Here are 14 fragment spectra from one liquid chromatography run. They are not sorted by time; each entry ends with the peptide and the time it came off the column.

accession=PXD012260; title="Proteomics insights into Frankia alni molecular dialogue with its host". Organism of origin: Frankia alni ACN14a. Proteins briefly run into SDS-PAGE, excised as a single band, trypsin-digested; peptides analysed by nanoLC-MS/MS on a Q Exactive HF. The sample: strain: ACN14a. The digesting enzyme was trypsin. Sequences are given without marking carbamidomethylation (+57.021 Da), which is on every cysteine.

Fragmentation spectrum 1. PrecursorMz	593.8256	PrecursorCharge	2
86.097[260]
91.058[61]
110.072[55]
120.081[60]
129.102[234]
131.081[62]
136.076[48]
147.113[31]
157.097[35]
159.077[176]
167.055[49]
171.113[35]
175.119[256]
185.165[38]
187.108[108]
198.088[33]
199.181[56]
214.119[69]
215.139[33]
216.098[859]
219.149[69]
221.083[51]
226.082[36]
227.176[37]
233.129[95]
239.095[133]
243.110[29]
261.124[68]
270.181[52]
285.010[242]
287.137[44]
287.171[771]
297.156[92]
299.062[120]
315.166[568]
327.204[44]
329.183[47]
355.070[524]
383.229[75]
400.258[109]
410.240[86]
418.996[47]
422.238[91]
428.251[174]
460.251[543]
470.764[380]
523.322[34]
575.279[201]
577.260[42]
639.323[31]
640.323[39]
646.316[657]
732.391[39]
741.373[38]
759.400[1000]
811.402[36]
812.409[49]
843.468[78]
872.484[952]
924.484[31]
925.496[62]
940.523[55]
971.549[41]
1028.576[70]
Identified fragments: 175.119 is y1 +R | 460.251 is y4 +GVE | 575.279 is y5 +D | 646.316 is y6 +A | 759.400 is y7 +L | 872.484 is y8 +I | 971.549 is y9 +V | 1028.576 is y10 +G | 159.077 is b2 +TG | 216.098 is b3 +G | 315.166 is b4 +V | 428.251 is b5 +I | 287.137 is y2-NH3 | 198.088 is b3-H2O | 297.156 is b4-H2O | 410.240 is b5-H2O | 523.322 is b6-H2O | 131.081 is a2 | 287.171 is a4 | 400.258 is a5 | 129.102 is internal GV-CO | 157.097 is internal GV | 199.181 is internal IL-CO | 214.119 is internal GGV | 227.176 is internal IL | 270.181 is internal GVI | 327.204 is internal GGVI | 86.097 is immonium L/I
Leading candidate: TGGVILADGVER
Probability correct: 99%
Other contenders: none
Eluted at 36.0 min

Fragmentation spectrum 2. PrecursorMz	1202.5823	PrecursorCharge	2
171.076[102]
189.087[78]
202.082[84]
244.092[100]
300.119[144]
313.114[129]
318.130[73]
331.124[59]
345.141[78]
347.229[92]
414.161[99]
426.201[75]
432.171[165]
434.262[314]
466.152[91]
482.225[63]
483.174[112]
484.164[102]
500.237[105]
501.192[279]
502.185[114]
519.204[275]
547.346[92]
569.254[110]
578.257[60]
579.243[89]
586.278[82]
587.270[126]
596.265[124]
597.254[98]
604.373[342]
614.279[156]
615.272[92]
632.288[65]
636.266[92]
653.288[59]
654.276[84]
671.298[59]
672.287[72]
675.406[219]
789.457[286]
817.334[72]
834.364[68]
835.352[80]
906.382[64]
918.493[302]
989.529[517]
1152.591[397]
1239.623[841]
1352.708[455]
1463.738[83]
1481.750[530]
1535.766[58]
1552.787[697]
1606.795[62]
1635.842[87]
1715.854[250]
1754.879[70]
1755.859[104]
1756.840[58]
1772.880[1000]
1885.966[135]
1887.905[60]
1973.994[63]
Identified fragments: 347.229 is y3 +TVK | 434.262 is y4 +S | 547.346 is y5 +L | 604.373 is y6 +G | 675.406 is y7 +A | 789.457 is y8 +N | 918.493 is y9 +E | 989.529 is y10 +A | 1152.591 is y11 +Y | 1239.623 is y12 +S | 1352.708 is y13 +L | 1481.750 is y14 +E | 1552.787 is y15 +A | 1715.854 is y16 +Y | 1772.880 is y17 +G | 1885.966 is y18 +I | 189.087 is b2 +ST | 318.130 is b3 +E | 432.171 is b4 +N | 519.204 is b5 +S | 632.288 is b6 +I | 1463.738 is y14-H2O | 1535.766 is y15-NH3 | 1754.879 is y17-H2O | 1755.859 is y17-NH3 | 171.076 is b2-H2O | 300.119 is b3-H2O | 414.161 is b4-H2O | 501.192 is b5-H2O | 502.185 is b5-NH3 | 614.279 is b6-H2O | 671.298 is b7-H2O | 672.287 is b7-NH3 | 834.364 is b8-H2O | 835.352 is b8-NH3 | 906.382 is b9-NH3 | 202.082 is internal NS | 244.092 is internal EN | 313.114 is internal ENS-H2O | 331.124 is internal ENS | 345.141 is internal TEN
Leading candidate: STENSIGYAELSYAENAGLSTVK
Probability correct: 99%
Other contenders: none
Eluted at 54.4 min

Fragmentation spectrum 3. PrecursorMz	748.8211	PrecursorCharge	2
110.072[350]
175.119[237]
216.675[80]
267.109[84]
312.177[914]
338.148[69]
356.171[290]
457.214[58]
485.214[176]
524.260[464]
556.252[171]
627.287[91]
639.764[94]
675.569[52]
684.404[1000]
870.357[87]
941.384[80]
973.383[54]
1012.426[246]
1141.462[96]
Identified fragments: 175.119 is y1 +R | 312.177 is y2 +H | 524.260 is y4 +PD | 870.357 is y7 +ACD | 941.384 is y8 +A | 1012.426 is y9 +A | 1141.462 is y10 +E | 639.764 is y11 2+ +H | 356.171 is b3 +FAH | 485.214 is b4 +E | 556.252 is b5 +A | 627.287 is b6 +A | 973.383 is b9 +ACD | 267.109 is internal HE | 338.148 is internal AHE | 110.072 is immonium H
Leading candidate: FAHEAAACDPDHR
Probability correct: 99%
Other contenders: none
Eluted at 11.8 min

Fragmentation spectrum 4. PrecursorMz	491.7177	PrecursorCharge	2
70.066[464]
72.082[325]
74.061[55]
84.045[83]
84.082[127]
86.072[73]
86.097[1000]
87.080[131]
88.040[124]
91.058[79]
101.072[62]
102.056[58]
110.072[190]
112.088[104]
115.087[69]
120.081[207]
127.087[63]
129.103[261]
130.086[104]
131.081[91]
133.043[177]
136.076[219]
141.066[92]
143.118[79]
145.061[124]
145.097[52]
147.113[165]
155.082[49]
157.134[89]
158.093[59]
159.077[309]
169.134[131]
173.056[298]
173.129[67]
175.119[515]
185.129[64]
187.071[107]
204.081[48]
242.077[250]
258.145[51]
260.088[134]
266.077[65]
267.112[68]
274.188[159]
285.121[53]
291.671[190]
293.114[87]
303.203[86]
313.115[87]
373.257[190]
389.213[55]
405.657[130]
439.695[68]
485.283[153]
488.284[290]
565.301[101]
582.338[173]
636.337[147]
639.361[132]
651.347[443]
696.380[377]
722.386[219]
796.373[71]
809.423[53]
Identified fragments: 147.113 is y1 +K | 303.203 is y3 +GV | 565.301 is y5 +FD | 636.337 is y6 +A | 796.373 is y7 +C | 187.071 is b2 +DA | 129.103 is y1-H2O | 130.086 is y1-NH3 | 88.040 is a1 | 159.077 is a2 | 72.082 is immonium V | 84.082 is immonium K-NH3 | 120.081 is immonium F | 133.043 is immonium C(cam)
Leading candidate: DACAFDGVK
Probability correct: 99%
Other contenders: none
Eluted at 29.2 min

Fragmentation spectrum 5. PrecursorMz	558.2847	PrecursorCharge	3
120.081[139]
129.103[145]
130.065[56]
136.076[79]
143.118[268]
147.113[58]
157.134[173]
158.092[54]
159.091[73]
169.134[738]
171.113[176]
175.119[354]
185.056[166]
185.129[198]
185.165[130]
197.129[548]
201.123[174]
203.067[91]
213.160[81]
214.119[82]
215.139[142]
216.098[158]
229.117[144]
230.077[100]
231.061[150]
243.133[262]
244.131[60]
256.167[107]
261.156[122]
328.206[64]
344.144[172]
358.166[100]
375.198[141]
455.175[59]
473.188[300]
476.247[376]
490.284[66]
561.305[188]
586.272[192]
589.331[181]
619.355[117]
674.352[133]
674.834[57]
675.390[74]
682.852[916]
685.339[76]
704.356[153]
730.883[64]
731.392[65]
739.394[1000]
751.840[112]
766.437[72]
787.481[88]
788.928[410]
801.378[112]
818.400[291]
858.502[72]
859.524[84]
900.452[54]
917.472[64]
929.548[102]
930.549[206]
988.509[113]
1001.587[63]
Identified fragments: 147.113 is y1 +K | 261.156 is y2 +N | 375.198 is y3 +N | 476.247 is y4 +T | 589.331 is y5 +L | 704.356 is y6 +D | 818.400 is y7 +N | 917.472 is y8 +V | 988.509 is y9 +A | 231.061 is b2 +DD | 344.144 is b3 +L | 473.188 is b4 +E | 586.272 is b5 +I | 685.339 is b6 +V | 129.103 is y1-H2O | 244.131 is y2-NH3 | 801.378 is y7-NH3 | 455.175 is b4-H2O | 203.067 is a2
Leading candidate: DDLEIVAVNDLTNNK
Probability correct: 99%
Other contenders: none
Eluted at 54.9 min

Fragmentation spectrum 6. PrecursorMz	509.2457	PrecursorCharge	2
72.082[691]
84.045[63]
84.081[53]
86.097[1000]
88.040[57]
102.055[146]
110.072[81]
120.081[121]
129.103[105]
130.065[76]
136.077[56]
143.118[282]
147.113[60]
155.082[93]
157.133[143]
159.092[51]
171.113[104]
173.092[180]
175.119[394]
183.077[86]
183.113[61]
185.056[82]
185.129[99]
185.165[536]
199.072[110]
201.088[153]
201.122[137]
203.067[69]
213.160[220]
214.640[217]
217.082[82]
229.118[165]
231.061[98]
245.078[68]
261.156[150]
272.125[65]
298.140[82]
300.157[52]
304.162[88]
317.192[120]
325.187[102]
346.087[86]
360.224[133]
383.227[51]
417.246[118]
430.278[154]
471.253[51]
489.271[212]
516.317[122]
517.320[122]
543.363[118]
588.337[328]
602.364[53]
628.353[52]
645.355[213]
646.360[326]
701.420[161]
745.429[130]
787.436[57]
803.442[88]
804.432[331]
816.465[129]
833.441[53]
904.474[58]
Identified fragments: 175.119 is y1 +R | 317.192 is y3 +AA | 430.278 is y4 +I | 543.363 is y5 +L | 787.436 is y7 +DE | 231.061 is b2 +DD | 346.087 is b3 +D | 88.040 is a1 | 203.067 is a2 | 84.045 is immonium E-H2O | 86.097 is immonium L/I | 102.055 is immonium E
Leading candidate: DDDELIAAR
Probability correct: 99%
Other contenders: none
Probable co-eluting peptide: ESVIVEVGGK, charge 2, m/z 508.79; its peaks: 147.113 is y1 | 217.082 is b2 | 261.156 is y3 | 360.224 is y4 | 489.271 is y5 | 588.337 is y6 | 701.420 is y7
Eluted at 33.8 min

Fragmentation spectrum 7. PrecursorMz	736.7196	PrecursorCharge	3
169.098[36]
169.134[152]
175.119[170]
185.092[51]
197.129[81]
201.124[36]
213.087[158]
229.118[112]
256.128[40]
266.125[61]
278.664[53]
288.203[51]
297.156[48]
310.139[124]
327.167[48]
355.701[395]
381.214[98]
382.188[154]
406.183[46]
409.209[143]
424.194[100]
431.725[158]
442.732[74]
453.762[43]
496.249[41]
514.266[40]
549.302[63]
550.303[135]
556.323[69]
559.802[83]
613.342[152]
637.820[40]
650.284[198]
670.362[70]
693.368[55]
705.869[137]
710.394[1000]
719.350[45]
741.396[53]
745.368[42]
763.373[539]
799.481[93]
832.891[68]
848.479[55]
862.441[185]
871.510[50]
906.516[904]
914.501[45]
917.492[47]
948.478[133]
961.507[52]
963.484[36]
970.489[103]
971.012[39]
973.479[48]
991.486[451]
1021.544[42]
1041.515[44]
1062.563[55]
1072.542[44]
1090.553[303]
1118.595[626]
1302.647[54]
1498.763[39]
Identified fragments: 175.119 is y1 +R | 556.323 is y5 | 278.664 is y5 2+ | 613.342 is y6 +G | 710.394 is y7 +P | 355.701 is y7 2+ | 906.516 is y9 +PV | 453.762 is y9 2+ | 1021.544 is y10 +D | 1118.595 is y11 +P | 559.802 is y11 2+ | 266.125 is b2 +HQ | 424.194 is b4 +SA | 650.284 is b6 +PE | 763.373 is b7 +L | 382.188 is b7 2+ | 862.441 is b8 +V | 431.725 is b8 2+ | 991.486 is b9 +E | 496.249 is b9 2+ | 1090.553 is b10 +V | 1498.763 is b14 | 693.368 is y7-NH3 | 406.183 is b4-H2O | 745.368 is b7-H2O | 973.479 is b9-H2O | 1072.542 is b10-H2O | 963.484 is a9 | 1062.563 is a10 | 169.098 is internal AP | 169.134 is internal VP-CO | 185.092 is internal PD-CO | 197.129 is internal VP | 201.124 is internal VE-CO | 213.087 is internal PD | 229.118 is internal VE | 256.128 is internal SAP | 310.139 is internal PDP | 409.209 is internal VPDP
Leading candidate: HQSAPELVEVPDPVPGPGQVR
Probability correct: 99%
Other contenders: none
Eluted at 45.2 min

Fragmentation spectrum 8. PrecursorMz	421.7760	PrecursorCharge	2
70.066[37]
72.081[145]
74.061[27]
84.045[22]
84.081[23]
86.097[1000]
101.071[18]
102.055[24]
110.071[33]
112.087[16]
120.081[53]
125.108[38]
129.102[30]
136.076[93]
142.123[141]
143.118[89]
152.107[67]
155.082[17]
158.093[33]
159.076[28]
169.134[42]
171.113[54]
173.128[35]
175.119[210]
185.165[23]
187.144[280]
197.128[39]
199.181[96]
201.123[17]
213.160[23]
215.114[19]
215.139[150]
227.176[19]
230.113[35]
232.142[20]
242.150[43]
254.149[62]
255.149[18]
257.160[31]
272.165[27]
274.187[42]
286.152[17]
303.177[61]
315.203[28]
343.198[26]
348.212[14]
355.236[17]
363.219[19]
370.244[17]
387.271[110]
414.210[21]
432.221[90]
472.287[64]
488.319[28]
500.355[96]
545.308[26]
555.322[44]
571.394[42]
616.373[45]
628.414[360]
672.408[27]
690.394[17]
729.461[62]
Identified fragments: 175.119 is y1 +R | 274.187 is y2 +V | 387.271 is y3 +I | 500.355 is y4 +I | 571.394 is y5 +A | 628.414 is y6 +G | 729.461 is y7 +T | 215.139 is b2 +LT | 343.198 is b4 +GA | 158.093 is y1-NH3 | 257.160 is y2-NH3 | 370.244 is y3-NH3 | 197.128 is b2-H2O | 254.149 is b3-H2O | 187.144 is a2 | 315.203 is a4 | 159.076 is internal TG | 185.165 is internal IV-CO | 199.181 is internal II-CO | 213.160 is internal IV | 227.176 is internal II | 230.113 is internal TGA | 242.150 is internal GAI | 355.236 is internal GAII | 72.081 is immonium V | 74.061 is immonium T | 86.097 is immonium L/I | 112.087 is immonium R-NH3
Leading candidate: LTGAIIVR
Probability correct: 99%
Other contenders: none
Eluted at 34.0 min

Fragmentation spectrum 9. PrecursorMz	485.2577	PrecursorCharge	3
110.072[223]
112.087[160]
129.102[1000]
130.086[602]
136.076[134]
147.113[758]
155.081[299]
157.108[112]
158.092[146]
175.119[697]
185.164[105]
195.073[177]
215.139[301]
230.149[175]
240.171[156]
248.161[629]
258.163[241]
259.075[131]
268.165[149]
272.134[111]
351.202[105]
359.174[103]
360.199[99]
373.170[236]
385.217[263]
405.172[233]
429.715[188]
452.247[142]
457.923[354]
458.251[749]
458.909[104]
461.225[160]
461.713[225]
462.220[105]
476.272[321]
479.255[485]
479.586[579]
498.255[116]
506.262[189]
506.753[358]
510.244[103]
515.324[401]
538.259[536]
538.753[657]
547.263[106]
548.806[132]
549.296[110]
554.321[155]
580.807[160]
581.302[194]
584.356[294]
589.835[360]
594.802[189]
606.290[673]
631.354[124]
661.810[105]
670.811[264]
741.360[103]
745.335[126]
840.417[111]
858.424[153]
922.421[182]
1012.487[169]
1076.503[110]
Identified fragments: 147.113 is y1 +K | 248.161 is y2 +T | 515.324 is y5 +PGI | 258.163 is y5 2+ | 554.321 is y10 2+ | 589.835 is y11 2+ +A | 547.263 is b10 2+ | 129.102 is y1-H2O | 130.086 is y1-NH3 | 230.149 is y2-H2O | 259.075 is b2-NH3 | 405.172 is b7-NH3 2+ | 922.421 is b8-NH3 | 461.225 is b8-H2O 2+ | 461.713 is b8-NH3 2+ | 510.244 is b9-NH3 2+ | 1076.503 is b10-NH3 | 538.259 is b10-H2O 2+ | 538.753 is b10-NH3 2+ | 594.802 is b11-H2O 2+ | 479.255 is precursor-H2O 3+ | 479.586 is precursor-NH3 3+ | 155.081 is internal PG | 215.139 is internal IT | 268.165 is internal LPG | 110.072 is immonium H | 112.087 is immonium R-NH3
Leading candidate: QM[Oxidation]AHRGELPGITK
Probability correct: 99%
Other contenders: none
Eluted at 17.2 min

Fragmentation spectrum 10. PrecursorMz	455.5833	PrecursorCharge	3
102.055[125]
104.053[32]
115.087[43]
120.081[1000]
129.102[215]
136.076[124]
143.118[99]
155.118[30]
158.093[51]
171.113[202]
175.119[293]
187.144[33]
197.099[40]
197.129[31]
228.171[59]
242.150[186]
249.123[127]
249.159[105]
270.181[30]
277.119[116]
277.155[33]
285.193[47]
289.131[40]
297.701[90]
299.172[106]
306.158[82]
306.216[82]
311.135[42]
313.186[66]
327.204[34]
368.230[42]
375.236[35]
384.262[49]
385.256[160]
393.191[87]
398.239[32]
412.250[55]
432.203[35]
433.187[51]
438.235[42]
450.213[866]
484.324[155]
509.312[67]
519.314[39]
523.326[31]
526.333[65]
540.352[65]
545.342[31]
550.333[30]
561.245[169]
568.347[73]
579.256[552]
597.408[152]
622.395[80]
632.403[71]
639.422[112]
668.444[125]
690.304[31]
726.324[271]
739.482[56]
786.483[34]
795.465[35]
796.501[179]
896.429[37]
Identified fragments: 175.119 is y1 +R | 306.158 is y2 +M | 393.191 is y3 +S | 197.099 is y3 2+ | 450.213 is y4 +G | 579.256 is y5 +E | 726.324 is y6 +F | 896.429 is y8 +GL | 228.171 is b2 +VK | 526.333 is b5 +LQG | 639.422 is b6 +L | 786.483 is b7 +F | 158.093 is y1-NH3 | 289.131 is y2-NH3 | 432.203 is y4-H2O | 433.187 is y4-NH3 | 561.245 is y5-H2O | 509.312 is b5-NH3 | 622.395 is b6-NH3 | 143.118 is internal GL-CO | 171.113 is internal GL | 242.150 is internal LQ | 249.123 is internal FE-CO | 277.119 is internal FE | 299.172 is internal LQG | 102.055 is immonium E | 104.053 is immonium M | 120.081 is immonium F
Leading candidate: VKLQGLFEGSMR
Probability correct: 98%
Other contenders: none
Eluted at 42.7 min

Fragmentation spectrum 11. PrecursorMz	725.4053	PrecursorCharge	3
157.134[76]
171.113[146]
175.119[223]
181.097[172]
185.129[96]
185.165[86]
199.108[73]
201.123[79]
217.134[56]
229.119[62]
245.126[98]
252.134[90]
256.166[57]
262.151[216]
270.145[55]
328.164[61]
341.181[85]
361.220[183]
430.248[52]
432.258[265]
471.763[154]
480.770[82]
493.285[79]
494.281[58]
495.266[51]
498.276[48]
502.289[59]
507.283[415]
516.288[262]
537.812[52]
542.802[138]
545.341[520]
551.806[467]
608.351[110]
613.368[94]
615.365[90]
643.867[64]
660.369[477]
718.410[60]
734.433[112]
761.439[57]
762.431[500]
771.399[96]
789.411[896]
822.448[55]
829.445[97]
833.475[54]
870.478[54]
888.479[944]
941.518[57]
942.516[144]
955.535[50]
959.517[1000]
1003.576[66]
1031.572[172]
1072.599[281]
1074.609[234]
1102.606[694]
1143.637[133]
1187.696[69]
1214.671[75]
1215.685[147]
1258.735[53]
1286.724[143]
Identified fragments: 175.119 is y1 +R | 262.151 is y2 +S | 361.220 is y3 +V | 432.258 is y4 +A | 545.341 is y5 +L | 660.369 is y6 +D | 789.411 is y7 +E | 888.479 is y8 +V | 959.517 is y9 +A | 1072.599 is y10 +L | 1143.637 is y11 +A | 1214.671 is y12 +A | 615.365 is b5 | 762.431 is b6 +F | 430.248 is b7 2+ +P | 480.770 is b8 2+ +T | 1031.572 is b9 +A | 516.288 is b9 2+ | 1102.606 is b10 +A | 551.806 is b10 2+ | 1215.685 is b11 +L | 608.351 is b11 2+ | 1286.724 is b12 +A | 643.867 is b12 2+ | 245.126 is y2-NH3 | 771.399 is y7-H2O | 942.516 is b8-H2O | 471.763 is b8-H2O 2+ | 507.283 is b9-H2O 2+ | 542.802 is b10-H2O 2+ | 734.433 is a6 | 1003.576 is a9 | 1074.609 is a10 | 1187.696 is a11 | 1258.735 is a12 | 157.134 is internal AL-CO | 171.113 is internal AV | 181.097 is internal PT-H2O | 185.129 is internal AL | 199.108 is internal PT | 201.123 is internal VE-CO | 229.119 is internal VE | 252.134 is internal PTA-H2O | 256.166 is internal AAL | 270.145 is internal PTA | 341.181 is internal PTAA
Leading candidate: FRIPTFPTAALAVEDLAVSR
Probability correct: 99%
Other contenders: none
Eluted at 58.0 min

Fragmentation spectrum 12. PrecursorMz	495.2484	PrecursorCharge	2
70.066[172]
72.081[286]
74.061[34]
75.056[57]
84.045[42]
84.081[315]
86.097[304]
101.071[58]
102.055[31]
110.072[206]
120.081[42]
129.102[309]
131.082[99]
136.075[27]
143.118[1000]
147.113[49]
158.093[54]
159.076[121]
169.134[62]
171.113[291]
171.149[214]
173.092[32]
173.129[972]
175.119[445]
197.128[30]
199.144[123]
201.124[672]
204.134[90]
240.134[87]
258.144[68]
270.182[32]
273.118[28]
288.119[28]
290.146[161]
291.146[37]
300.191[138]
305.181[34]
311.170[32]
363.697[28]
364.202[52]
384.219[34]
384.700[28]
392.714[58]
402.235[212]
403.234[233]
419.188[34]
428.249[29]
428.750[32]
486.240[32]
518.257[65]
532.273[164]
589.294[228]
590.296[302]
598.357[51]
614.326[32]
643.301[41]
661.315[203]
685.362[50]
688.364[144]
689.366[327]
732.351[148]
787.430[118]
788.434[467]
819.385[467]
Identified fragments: 175.119 is y1 +R | 290.146 is y2 +D | 403.234 is y3 +L | 532.273 is y4 +E | 661.315 is y5 +E | 732.351 is y6 +A | 819.385 is y7 +S | 171.113 is b2 +GI | 258.144 is b3 +S | 158.093 is y1-NH3 | 273.118 is y2-NH3 | 643.301 is y5-H2O | 240.134 is b3-H2O | 311.170 is b4-H2O | 143.118 is a2 | 486.240 is precursor-H2O 2+ | 288.119 is internal SAE | 84.045 is immonium E-H2O | 86.097 is immonium L/I | 102.055 is immonium E
Leading candidate: GISAEELDR
Probability correct: 99%
Other contenders: none
Probable co-eluting peptide: TVVVAVEDR, charge 2, m/z 494.28; its peaks: 201.124 is b2 | 300.191 is b3 | 419.188 is y3 | 518.257 is y4 | 589.294 is y5 | 688.364 is y6 | 787.430 is y7
Eluted at 28.3 min

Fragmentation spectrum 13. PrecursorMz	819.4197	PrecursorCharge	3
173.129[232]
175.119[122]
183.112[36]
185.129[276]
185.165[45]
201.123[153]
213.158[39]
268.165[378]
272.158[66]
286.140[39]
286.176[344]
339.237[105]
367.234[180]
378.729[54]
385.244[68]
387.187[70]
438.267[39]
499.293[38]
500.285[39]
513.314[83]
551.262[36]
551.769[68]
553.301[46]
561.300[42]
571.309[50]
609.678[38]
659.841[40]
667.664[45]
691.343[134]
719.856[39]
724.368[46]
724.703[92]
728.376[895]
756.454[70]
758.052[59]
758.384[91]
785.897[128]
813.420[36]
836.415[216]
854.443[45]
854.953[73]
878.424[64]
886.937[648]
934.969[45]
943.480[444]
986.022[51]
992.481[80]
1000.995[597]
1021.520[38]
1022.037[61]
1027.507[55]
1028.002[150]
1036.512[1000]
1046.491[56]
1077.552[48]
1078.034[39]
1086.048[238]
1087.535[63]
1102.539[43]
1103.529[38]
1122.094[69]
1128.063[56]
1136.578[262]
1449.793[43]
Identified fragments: 175.119 is y1 +R | 513.314 is y4 +PQL | 756.454 is y6 +SR | 378.729 is y6 2+ | 659.841 is y11 2+ | 728.376 is y12 2+ +H | 785.897 is y13 2+ +D | 836.415 is y14 2+ +T | 886.937 is y15 2+ +T | 943.480 is y16 2+ +I | 1000.995 is y17 2+ +D | 1036.512 is y18 2+ +A | 1086.048 is y19 2+ +V | 724.368 is y19 3+ | 1136.578 is y20 2+ +T | 758.052 is y20 3+ | 185.129 is b2 +AL | 286.176 is b3 +T | 385.244 is b4 +V | 571.309 is b6 +AD | 719.856 is y12-NH3 2+ | 878.424 is y15-NH3 2+ | 934.969 is y16-NH3 2+ | 992.481 is y17-NH3 2+ | 1027.507 is y18-H2O 2+ | 1028.002 is y18-NH3 2+ | 1128.063 is y20-NH3 2+ | 268.165 is b3-H2O | 367.234 is b4-H2O | 438.267 is b5-H2O | 553.301 is b6-H2O | 813.420 is precursor-H2O 3+ | 173.129 is internal TV-CO | 183.112 is internal TV-H2O | 201.123 is internal TV | 272.158 is internal TVA | 286.140 is internal VAD | 387.187 is internal TVAD | 724.703 is y19 3+ M+1 | 758.384 is y20 3+ M+1
Leading candidate: ALTVADITTDHQAYAESRPQLR
Probability correct: 99%
Other contenders: none
Eluted at 39.0 min

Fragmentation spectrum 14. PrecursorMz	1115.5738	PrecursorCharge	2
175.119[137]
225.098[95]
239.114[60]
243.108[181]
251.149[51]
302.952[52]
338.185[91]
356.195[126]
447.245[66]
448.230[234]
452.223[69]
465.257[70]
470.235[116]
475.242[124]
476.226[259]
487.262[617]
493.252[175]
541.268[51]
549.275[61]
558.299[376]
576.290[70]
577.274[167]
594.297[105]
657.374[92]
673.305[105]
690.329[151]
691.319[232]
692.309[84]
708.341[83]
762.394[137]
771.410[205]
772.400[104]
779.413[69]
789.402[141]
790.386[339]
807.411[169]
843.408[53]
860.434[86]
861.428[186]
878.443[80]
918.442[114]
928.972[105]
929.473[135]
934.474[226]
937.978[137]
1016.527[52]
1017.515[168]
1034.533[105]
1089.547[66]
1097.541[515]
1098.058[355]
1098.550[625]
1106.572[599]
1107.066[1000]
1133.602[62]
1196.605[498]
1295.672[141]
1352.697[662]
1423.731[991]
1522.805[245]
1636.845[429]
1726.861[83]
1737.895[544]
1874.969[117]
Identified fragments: 175.119 is y1 +R | 487.262 is y4 +PSQ | 558.299 is y5 +A | 657.374 is y6 +V | 771.410 is y7 +N | 934.474 is y8 +Y | 1097.541 is y9 +Y | 1196.605 is y10 +V | 1295.672 is y11 +V | 1352.697 is y12 +G | 1423.731 is y13 +A | 1522.805 is y14 +V | 1636.845 is y15 +N | 1737.895 is y16 +T | 937.978 is y17 2+ +H | 243.108 is b2 +QN | 356.195 is b3 +L | 493.252 is b4 +H | 594.297 is b5 +T | 708.341 is b6 +N | 807.411 is b7 +V | 878.443 is b8 +A | 1034.533 is b10 +GV | 1133.602 is b11 +V | 470.235 is y4-NH3 | 541.268 is y5-NH3 | 928.972 is y17-H2O 2+ | 929.473 is y17-NH3 2+ | 225.098 is b2-H2O | 338.185 is b3-H2O | 475.242 is b4-H2O | 476.226 is b4-NH3 | 576.290 is b5-H2O | 577.274 is b5-NH3 | 690.329 is b6-H2O | 691.319 is b6-NH3 | 789.402 is b7-H2O | 790.386 is b7-NH3 | 860.434 is b8-H2O | 861.428 is b8-NH3 | 918.442 is b9-NH3 | 1016.527 is b10-H2O | 1017.515 is b10-NH3 | 1726.861 is b16-NH3 | 465.257 is a4 | 779.413 is a7 | 1106.572 is precursor-H2O 2+ | 1107.066 is precursor-NH3 2+ | 239.114 is internal HT | 251.149 is internal LH | 452.223 is internal HTNV | 1098.550 is y9 M+1
Leading candidate: QNLHTNVAGVVYYNVAPSQR
Probability correct: 99%
Other contenders: none
Eluted at 39.3 min